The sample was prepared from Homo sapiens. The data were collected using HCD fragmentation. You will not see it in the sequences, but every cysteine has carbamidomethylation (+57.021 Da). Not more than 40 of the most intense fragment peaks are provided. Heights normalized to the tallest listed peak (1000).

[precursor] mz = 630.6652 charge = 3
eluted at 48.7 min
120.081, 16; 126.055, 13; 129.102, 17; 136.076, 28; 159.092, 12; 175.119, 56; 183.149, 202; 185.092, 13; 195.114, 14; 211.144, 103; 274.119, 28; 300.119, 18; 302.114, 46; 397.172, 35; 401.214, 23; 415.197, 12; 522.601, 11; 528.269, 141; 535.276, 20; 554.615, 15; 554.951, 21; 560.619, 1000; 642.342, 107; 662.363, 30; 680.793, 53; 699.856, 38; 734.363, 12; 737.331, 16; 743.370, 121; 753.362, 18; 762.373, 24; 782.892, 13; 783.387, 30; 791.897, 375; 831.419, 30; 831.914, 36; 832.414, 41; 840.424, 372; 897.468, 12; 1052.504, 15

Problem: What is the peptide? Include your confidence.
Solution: PLPPSDTIYSYVRPER
Probability correct: 0.99

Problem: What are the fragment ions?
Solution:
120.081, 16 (none); 126.055, 13 (none); 129.102, 17 (none); 136.076, 28 (imm. Y); 159.092, 12 (none); 175.119, 56 (y1); 183.149, 202 (a2); 185.092, 13 (int. PS); 195.114, 14 (int. PP); 211.144, 103 (b2); 274.119, 28 (none); 300.119, 18 (int. PSD); 302.114, 46 (none); 397.172, 35 (int. PPSD); 401.214, 23 (y3); 415.197, 12 (none); 522.601, 11 (none); 528.269, 141 (y13+++); 535.276, 20 (y8++); 554.615, 15 (none); 554.951, 21 (none); 560.619, 1000 (y14+++); 642.342, 107 (y10++); 662.363, 30 (none); 680.793, 53 (none); 699.856, 38 (y11++); 734.363, 12 (y12-H2O++); 737.331, 16 (none); 743.370, 121 (y12++); 753.362, 18 (none); 762.373, 24 (none); 782.892, 13 (y13-H2O++); 783.387, 30 (y13-NH3++); 791.897, 375 (y13++); 831.419, 30 (y14-H2O++); 831.914, 36 (y14-NH3++); 832.414, 41 (y14-NH3++ 13C); 840.424, 372 (y14++); 897.468, 12 (none); 1052.504, 15 (none)